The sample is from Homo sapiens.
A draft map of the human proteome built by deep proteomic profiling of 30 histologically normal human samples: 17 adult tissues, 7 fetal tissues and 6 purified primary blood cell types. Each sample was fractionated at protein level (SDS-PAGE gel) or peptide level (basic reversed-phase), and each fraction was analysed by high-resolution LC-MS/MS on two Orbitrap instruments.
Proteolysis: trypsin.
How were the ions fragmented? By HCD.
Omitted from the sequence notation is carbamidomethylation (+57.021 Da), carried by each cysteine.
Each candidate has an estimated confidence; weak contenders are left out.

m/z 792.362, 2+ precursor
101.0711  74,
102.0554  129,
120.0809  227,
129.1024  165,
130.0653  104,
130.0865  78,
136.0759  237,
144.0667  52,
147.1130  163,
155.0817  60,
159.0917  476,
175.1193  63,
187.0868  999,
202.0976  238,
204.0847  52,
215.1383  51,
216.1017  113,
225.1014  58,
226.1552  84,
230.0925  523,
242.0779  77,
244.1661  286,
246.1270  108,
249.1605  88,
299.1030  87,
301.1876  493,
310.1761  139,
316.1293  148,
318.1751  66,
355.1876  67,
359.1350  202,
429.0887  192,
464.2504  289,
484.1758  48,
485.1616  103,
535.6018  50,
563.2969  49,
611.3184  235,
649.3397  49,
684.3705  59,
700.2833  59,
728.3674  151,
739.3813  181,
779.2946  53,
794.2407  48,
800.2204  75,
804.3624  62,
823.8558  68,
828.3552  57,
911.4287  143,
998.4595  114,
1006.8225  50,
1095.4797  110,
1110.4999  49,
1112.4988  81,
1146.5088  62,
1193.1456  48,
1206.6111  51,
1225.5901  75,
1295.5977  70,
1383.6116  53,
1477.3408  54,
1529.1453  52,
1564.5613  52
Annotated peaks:
- 147.1130: y(1)
- 244.1661: y(2)
- 301.1876: y(3)
- 464.2504: y(4)
- 611.3184: y(5)
- 739.3813: y(7)
- 911.4287: y(9)
- 998.4595: y(10)
- 1112.4988: y(11)
- 1225.5901: y(12)
- 230.0925: b(1)
- 359.1350: b(2)
- 129.1024: y(1)-18
- 130.0865: y(1)-17
- 226.1552: y(2)-18
- 1095.4797: y(11)-17
- 202.0976: a(1)
- 155.0817: internal GP
- 102.0554: imm. E
- 120.0809: imm. F
- 136.0759: imm. Y
- 159.0917: imm. W
Putative peptide: [+43.0058]-WELNSGDGAFYGPK (99%)
Mods: carbamylation on the N-terminus
Calculated monoisotopic mass: 1582.7052 Da
Bond coverage: 11 of 13
Taxon: Homo sapiens